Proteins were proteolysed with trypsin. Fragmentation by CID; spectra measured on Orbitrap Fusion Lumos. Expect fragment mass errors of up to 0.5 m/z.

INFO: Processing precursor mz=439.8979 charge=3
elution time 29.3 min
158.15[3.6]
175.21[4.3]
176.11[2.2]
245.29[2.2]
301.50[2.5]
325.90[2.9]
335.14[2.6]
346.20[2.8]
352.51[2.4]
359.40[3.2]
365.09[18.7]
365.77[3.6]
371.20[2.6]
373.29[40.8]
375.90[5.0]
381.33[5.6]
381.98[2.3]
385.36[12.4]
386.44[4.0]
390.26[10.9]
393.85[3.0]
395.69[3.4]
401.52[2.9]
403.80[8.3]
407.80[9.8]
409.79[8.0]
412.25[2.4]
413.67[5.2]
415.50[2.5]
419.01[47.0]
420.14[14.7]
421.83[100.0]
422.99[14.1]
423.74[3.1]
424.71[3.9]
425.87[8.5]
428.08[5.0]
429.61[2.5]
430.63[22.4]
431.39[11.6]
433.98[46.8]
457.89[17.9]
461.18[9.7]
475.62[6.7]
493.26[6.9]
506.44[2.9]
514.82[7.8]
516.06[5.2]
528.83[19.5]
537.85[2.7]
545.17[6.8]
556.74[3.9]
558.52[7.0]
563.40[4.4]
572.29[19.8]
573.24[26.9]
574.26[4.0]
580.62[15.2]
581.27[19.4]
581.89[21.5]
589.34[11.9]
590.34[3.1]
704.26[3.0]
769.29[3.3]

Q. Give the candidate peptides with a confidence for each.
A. {"[TMT6plex]-GGGGDRGAAGASR": 0.99}

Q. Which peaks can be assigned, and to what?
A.
y1	175.21
b6^2	365.09
y8^2 or a3	373.29
y4	390.26
y9-18^2	421.83
y9^2	430.63
p-18^3	433.98
y5	461.18
b10^2	493.26
b11^2	528.83
b12^2 or y7-17	572.29
b5	573.24
b5 M+1	574.26
y7	589.34
y7 M+1	590.34

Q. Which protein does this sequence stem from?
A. Glycine cleavage system P protein (Gldc, A0A8I6AWV3), residues 43 to 55 (other genes whose proteins hold it: 1).